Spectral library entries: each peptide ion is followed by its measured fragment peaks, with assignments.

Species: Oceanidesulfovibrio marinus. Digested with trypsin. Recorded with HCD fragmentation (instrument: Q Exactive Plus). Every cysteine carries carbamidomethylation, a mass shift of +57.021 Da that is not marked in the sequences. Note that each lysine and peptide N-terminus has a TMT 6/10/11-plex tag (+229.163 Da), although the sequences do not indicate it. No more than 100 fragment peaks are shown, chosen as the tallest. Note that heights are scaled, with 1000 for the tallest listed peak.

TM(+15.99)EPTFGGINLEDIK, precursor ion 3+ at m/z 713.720
102.055[31] = Imm-E
118.498[22]
120.081[394] = Imm-F
136.076[32]
143.118[144] = int GI-28
171.113[84] = int GI
175.119[22]
183.112[46]
183.149[20]
199.107[27] = int PT
200.139[288] = int IN-28
201.123[40] = int DI-28
205.097[39] = int FG
211.107[42]
211.144[24]
215.139[42] = int LE-28
227.102[22] = int EP
228.134[319] = int IN
229.118[23] = int DI
230.170[205] = cleaved tag
243.134[51] = int LE
248.180[38]
262.118[69] = int FGG
280.129[24]
285.155[65] = int GIN
296.196[33]
312.156[22]
331.217[30] = b1
340.149[32] = int LED-18
341.217[21] = int INL
342.177[69] = int GGIN
347.207[37]
357.176[61] = int NLE
358.159[25] = int LED
375.272[40]
376.275[1000] = y1
380.198[25]
380.722[47]
389.203[21]
394.196[98]
403.200[38] = int PTFG
453.733[82]
455.260[54]
458.725[23]
467.729[126]
472.203[37] = int NLED
473.328[24]
476.735[25]
478.254[49] = b2
489.246[22]
489.359[669] = y2
496.241[48]
505.245[162]
524.751[45]
533.757[111]
534.344[27]
543.297[67] = b3-64
579.299[27] = a3
590.300[27]
603.382[28]
604.386[755] = y3
607.294[276] = b3
642.401[35]
671.864[51]
677.343[23]
679.382[21]
692.345[36]
703.862[147]
715.417[116] = y4-18
733.353[23]
733.429[678] = y4
741.397[40] = b5-64
743.413[29]
750.422[21]
760.443[52]
761.369[22]
787.384[136] = b5-18
805.396[201] = b5
829.496[32]
846.513[187] = y5
856.495[31]
888.464[39] = b6-64
924.469[49] = a6
934.450[30] = b6-18
943.529[83] = y6-17
945.488[37] = b7-64
952.464[169] = b6
960.556[232] = y6
964.436[41]
971.523[39]
1002.509[107] = b8-64
1009.486[138] = b7
1065.500[23]
1066.507[587] = b8
1087.600[27]
1115.590[28] = b9-64
1151.593[39] = a9
1179.591[129] = b9
1229.632[25] = b10-64
1293.632[80] = b10
Confidence: 0.99

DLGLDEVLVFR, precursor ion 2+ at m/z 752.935
102.055[104] = Imm-E
110.071[152]
112.087[53] = Imm-R-17
115.087[42]
116.071[45]
120.081[391] = Imm-F
136.076[188]
156.077[115]
157.108[46] = y1-18
158.092[126] = y1-17
159.091[100]
169.097[61]
173.149[39]
175.119[1000] = y1
175.156[62]
183.149[100]
185.164[49] = int VL-28
188.160[81]
188.227[88]
188.238[76]
188.352[80]
188.363[72]
190.097[85]
199.108[38]
201.087[125]
201.123[39] = int LD-28
211.144[48]
213.087[38]
213.160[51] = int VL
219.149[61] = int VF-28
221.556[116]
226.118[35]
227.102[70]
229.118[42] = int LD
229.166[36]
230.170[757] = cleaved tag
245.076[62] = int DE
247.144[67] = int VF
247.197[54]
248.180[207]
273.212[140]
279.134[45]
280.166[49]
296.160[47]
298.175[34]
305.160[381] = y2-17
322.186[190] = y2
345.196[914] = b1
376.275[386]
404.228[112] = y3-17
421.254[84] = y3
425.203[49]
430.285[132] = a2
436.731[159]
458.281[323] = b2
471.313[35]
473.329[90]
475.343[97]
486.266[203]
489.358[59]
490.318[36]
502.781[119]
515.302[184] = b3
517.311[44] = y4-17
534.341[86] = y4
542.810[96]
561.288[46]
600.392[57] = a4
605.383[38]
628.388[127] = b4
633.407[249] = y5
638.408[72]
640.424[48]
650.349[39]
693.873[87]
721.385[56]
727.395[34]
731.916[53]
736.426[67]
743.413[704] = b5
743.927[174] = p-18^2
762.449[664] = y6
844.463[36] = a6
848.461[34]
848.962[38]
856.442[35]
860.457[46] = y7-17
872.455[473] = b6
877.477[120] = y7
971.524[424] = b7
990.562[64] = y8
1004.557[46]
1047.583[259] = y9
1084.607[371] = b8
1160.666[306] = y10
1183.678[187] = b9
1275.694[123]
1330.732[77] = b10
1346.729[165]
1347.730[376]
Confidence: 0.99

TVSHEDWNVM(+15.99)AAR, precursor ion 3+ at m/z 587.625
102.055[72] = Imm-E
110.071[713] = Imm-H
111.055[22]
112.087[27] = Imm-R-17
136.075[19]
147.160[18]
147.167[19]
157.108[20] = y1-18
158.092[49] = y1-17
159.091[167] = Imm-W
175.119[339] = y1
179.092[21]
197.103[21]
220.376[45]
220.437[22]
229.129[22] = y2-17
230.170[117] = cleaved tag
246.155[36] = y2
248.180[40]
274.118[22]
284.102[19]
301.128[20] = int WN
301.173[18]
304.689[26]
313.694[360]
317.192[88] = y3
318.686[137] = b4-18^2
327.691[429] = b4^2
331.217[52] = b1
358.194[29]
373.205[20]
376.275[68]
378.215[75]
383.206[35] = b5-18^2
392.212[346] = b5^2
400.229[207] = y4-64
402.290[23] = a2
413.733[27]
430.285[125] = b2
440.721[66] = b6-18^2
447.311[28]
449.227[30]
449.726[1000] = b6^2
460.278[22]
464.227[116] = y4
487.306[24]
489.322[26] = a3
499.300[231] = y5-64
509.282[19]
511.764[19]
516.318[21]
517.317[528] = b3
520.771[38]
528.768[164]
542.766[95] = b7^2
554.613[58]
555.326[76]
560.287[93]
560.618[201]
563.296[109] = y5
566.289[215] = p-64^3
566.625[249] = p-64^3 isotope
568.647[45]
573.280[18]
575.947[36]
577.279[26]
581.621[59] = p-18^3
581.950[92] = p-17^3
582.660[34]
582.984[93]
585.788[49]
590.780[50] = b8-18^2
596.313[20]
599.787[226] = b8^2
613.340[224] = y6-64
624.309[18]
626.380[46] = a4
626.814[24]
635.322[48]
636.366[24] = b4-18
639.348[27]
641.845[24]
649.322[71] = b9^2
654.376[144] = b4
677.339[129] = y6
688.307[20]
703.375[24]
722.837[22] = b10^2
726.898[92]
783.418[33] = b5
795.425[42]
799.419[182] = y7-64
803.422[69]
863.417[77] = y7
898.445[68] = b6
914.446[195] = y8-64
978.445[101] = y8
1025.480[18]
1043.490[99] = y9-64
1107.487[43] = y9
Confidence: 0.99

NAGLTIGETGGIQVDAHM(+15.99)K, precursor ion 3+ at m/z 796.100
101.071[82] = Imm-Q
102.055[33] = Imm-E
110.071[146] = Imm-H
187.071[59] = int GE
200.138[42] = int QV-28
209.103[44] = int AH
216.097[64] = int TGG
228.134[47] = int QV
230.170[199] = cleaved tag
242.149[46] = int IQ
248.180[85]
270.108[50] = int GET-18
288.119[37] = int GET
298.689[180] = y3-64^2
301.186[49]
330.688[212] = y3^2
334.208[112] = y4-64^2
334.702[40]
343.160[56] = int QVD
343.705[50]
344.212[86] = b1
366.206[206] = y4^2
376.275[278] = y1
391.241[103]
391.721[79] = y5-64^2
400.247[44]
402.160[54]
415.249[76] = b2
423.720[100] = y5^2
428.757[98]
441.254[76] = y6-64^2
457.241[34]
459.312[330] = y2-64
472.270[59] = b3
473.251[66] = y6^2
493.278[53]
496.278[45]
496.771[66]
505.286[49] = y7-64^2
515.246[44]
523.310[207] = y2
528.276[49] = y7-18^2
528.771[79] = y7-17^2
537.284[91] = y7^2
543.803[63]
561.828[30] = y8-64^2
563.308[169]
572.311[42]
585.355[205] = b4
590.338[36] = y9-64^2
591.819[77]
593.824[44] = y8^2
596.371[187] = y3-64
600.823[161]
618.846[59] = y10-64^2
622.336[53] = y9^2
650.845[57] = y10^2
657.366[42]
660.368[179] = y3
667.407[127] = y4-64
668.396[80] = b5-18
669.367[59] = y11-64^2
686.403[324] = b5
701.372[67] = y11^2
730.376[37]
731.406[124] = y4
762.405[33] = y13-64^2
763.862[43]
764.460[148]
768.760[95]
774.434[69]
774.766[1000] = p-64^3
781.485[63]
782.432[219] = y5-64
790.093[76] = p-18^3
790.427[132] = p-17^3
794.406[30] = y13^2
799.486[295] = b6
846.434[253] = y5
856.508[129] = b7
881.505[137] = y6-64
918.497[33]
932.490[61] = b17^2
945.503[117] = y6
985.551[234] = b8
992.533[41]
1009.561[120] = y7-64
1056.534[44] = y7-17
1073.558[98] = y7
1084.585[32]
1086.606[99] = b9
1115.084[39]
1143.617[58] = b10
1200.641[282] = b11
1236.693[34] = y10-64
1300.688[34] = y10
1313.725[145] = b12
1441.790[37] = b13
1655.882[54] = b15
1726.923[49] = b16
Confidence: 0.99